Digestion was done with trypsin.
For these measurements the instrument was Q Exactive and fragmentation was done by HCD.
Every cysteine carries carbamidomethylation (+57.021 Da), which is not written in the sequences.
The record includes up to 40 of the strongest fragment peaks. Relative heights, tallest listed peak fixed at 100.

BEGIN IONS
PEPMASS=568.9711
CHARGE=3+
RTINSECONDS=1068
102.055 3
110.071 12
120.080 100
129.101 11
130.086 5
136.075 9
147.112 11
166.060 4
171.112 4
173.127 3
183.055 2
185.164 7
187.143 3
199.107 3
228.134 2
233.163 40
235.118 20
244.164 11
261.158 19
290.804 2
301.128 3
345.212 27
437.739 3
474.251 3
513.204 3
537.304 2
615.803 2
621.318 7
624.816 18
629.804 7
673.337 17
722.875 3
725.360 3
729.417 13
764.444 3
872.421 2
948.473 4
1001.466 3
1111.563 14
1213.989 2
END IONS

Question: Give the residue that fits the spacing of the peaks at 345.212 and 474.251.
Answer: The separation is 129.039, consistent with glutamate (E) at residue mass 129.043.

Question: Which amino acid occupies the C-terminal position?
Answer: Lysine (K)

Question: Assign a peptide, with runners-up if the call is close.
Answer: FLVPHYDLVFEPTK
P(correct): 99%

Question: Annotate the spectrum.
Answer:
immonium F	120.080
a2	233.163
y3	345.212
internal PH	235.118
b2	261.158
y10++	624.816
y11++	673.337
y9	1111.563
immonium H	110.071
y1	147.112
y1-H2O	129.101
immonium Y	136.075
y5	621.318
y1-NH3	130.086
internal PT-CO	171.112
internal PT	199.107
internal PHYD	513.204
immonium E	102.055
y12++	722.875
internal HY	301.128
internal PHYDLV	725.360
y4	474.251
y10-H2O++	615.803
b7	872.421